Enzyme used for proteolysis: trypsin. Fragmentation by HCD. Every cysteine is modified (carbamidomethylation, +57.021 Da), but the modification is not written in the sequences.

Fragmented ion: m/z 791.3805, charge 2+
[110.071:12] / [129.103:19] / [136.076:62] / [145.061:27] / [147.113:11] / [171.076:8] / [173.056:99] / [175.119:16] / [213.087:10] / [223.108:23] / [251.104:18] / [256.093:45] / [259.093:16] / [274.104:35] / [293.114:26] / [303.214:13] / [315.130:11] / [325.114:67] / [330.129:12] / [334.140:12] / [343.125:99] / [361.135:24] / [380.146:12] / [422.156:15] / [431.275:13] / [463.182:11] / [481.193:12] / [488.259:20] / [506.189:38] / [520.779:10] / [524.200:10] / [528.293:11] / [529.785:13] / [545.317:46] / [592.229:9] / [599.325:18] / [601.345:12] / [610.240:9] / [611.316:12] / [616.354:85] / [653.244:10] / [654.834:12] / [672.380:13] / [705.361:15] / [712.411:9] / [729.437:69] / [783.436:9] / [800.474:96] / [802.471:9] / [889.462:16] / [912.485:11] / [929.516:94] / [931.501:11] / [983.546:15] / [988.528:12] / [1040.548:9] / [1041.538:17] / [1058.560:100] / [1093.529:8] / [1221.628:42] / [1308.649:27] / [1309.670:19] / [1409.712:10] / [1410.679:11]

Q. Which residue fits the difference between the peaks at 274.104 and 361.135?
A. For a gap of 87.031, the match is serine (S), with residue mass 87.032.

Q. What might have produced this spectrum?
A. (carb)-ETSYEEALANQRK
Assignment confidence: 0.99

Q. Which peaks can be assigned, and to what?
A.
147.113  y1
303.214  y2
431.275  y3
545.317  y4
616.354  y5
729.437  y6
800.474  y7
929.516  y8
1058.560  y9
529.785  y9++
1221.628  y10
611.316  y10++
1308.649  y11
654.834  y11++
1409.712  y12
705.361  y12++
173.056  b1
274.104  b2
361.135  b3
524.200  b4
653.244  b5
129.103  y1-H2O
528.293  y4-NH3
599.325  y5-NH3
712.411  y6-NH3
912.485  y8-NH3
1040.548  y9-H2O
1041.538  y9-NH3
520.779  y9-H2O++
256.093  b2-H2O
343.125  b3-H2O
506.189  b4-H2O
145.061  a1
223.108  int(SY-CO)
251.104  int(SY)
259.093  int(EE)
293.114  int(YE)
330.129  int(EEA)
380.146  int(SYE)
422.156  int(YEE)
481.193  int(TSYE)
136.076  Y immonium

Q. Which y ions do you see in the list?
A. y1, y2, y3, y4, y5, y6, y7, y8, y9, y10, y11 and y12.

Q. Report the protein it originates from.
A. Ribosome-binding protein 1 (RRBP1, Q9P2E9), residues 35 to 47.

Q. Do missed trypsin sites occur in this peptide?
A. 1 skipped, after R12.

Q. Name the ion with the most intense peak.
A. Identity of m/z 1058.560: y9 - the last 9 residues (EEALANQRK), charge 1+.